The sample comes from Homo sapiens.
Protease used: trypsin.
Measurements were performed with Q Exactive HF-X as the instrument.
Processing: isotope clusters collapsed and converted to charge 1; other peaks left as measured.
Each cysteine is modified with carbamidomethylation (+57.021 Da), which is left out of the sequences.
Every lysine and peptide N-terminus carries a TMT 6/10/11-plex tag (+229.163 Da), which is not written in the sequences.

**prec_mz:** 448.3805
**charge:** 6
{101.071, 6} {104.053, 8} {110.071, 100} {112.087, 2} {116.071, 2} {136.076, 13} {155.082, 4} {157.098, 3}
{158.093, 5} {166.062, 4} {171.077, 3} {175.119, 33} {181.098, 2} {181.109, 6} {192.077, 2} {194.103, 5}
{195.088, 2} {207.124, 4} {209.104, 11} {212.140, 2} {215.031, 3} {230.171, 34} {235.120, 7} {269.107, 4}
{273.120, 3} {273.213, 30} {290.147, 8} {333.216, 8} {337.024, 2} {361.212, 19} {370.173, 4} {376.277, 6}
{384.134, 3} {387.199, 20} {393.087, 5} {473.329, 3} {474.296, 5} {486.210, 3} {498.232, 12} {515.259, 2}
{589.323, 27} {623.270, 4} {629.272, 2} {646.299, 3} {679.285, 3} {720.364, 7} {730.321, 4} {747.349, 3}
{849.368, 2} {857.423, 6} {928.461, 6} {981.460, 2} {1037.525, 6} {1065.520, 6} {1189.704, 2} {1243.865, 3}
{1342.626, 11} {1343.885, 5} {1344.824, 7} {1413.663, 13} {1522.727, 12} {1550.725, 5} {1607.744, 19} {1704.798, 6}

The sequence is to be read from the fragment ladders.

The neutral mass is 2684.239 Da for the 6+ precursor at m/z 448.3805.

Starting from water plus a proton (19.018), the y series reads from the C-terminus:
y1 175.119: +156.101 = R
y2 290.147: +115.028 = D
y3 387.199: +97.052 = P
y4 515.259: +128.060 = Q
y5 646.299: +131.040 = M
y6 747.349: +101.050 = T
y8 981.460: +234.111 = a gap that fits A + Y, or F + S, or H + P (order open)
Mass difference, last y ion to MH+: 1703.79 = residues not identified by this step

b ions read from the N-terminal end; the starting point is a proton (1.007):
b1 361.212: +360.205 = M with the terminal +229.16
b2 474.296: +113.084 = L/I
b3 589.323: +115.027 = D
b4 720.364: +131.041 = M
b5 857.423: +137.059 = H
b6 928.461: +71.038 = A
b7 1065.520: +137.059 = H
b9 1342.626: +277.106 = a gap that fits N + Y (order open)
b10 1413.663: +71.037 = A
b11 1550.725: +137.062 = H
b12 1607.744: +57.019 = G
b13 1704.798: +97.054 = P

Result: MLDMHAH<277.106>AHGP<234.111>TMQPDR, incomplete where a mass is shown. Any L could be I.

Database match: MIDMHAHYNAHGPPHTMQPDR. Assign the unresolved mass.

277.106 = YN (calculated 277.106)
234.111 = PH (calculated 234.112)
Peptide mass: 2684.236 Da (calculated).

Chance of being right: 0.99
Fragment annotation:
- immonium Q, 101.07
- immonium M, 104.05
- immonium H, 110.07
- immonium R-17, 112.09
- immonium Y, 136.08
- int(GP), 155.08
- y1-17, 158.09
- y1, 175.12
- int(HA-28), 181.11
- y3^2+, 194.10
- int(HG), 195.09
- int(PH-28), 207.12
- int(HA), 209.10
- cleaved tag, 230.17
- int(PH), 235.12
- int(MH), 269.11
- y2-17, 273.12
- y2, 290.15
- a1, 333.22
- b1, 361.21
- y3-17, 370.17
- int(DMH), 384.13
- y3, 387.20
- b2, 474.30
- int(AHYN), 486.21
- y4-17, 498.23
- y4, 515.26
- b3, 589.32
- y5-17, 629.27
- y5, 646.30
- b4, 720.36
- y6-17, 730.32
- y6, 747.35
- b5, 857.42
- b6, 928.46
- y8, 981.46
- a7, 1037.53
- b7, 1065.52
- b9, 1342.63
- b10, 1413.66
- a11, 1522.73
- b11, 1550.73
- b12, 1607.74
- b13, 1704.80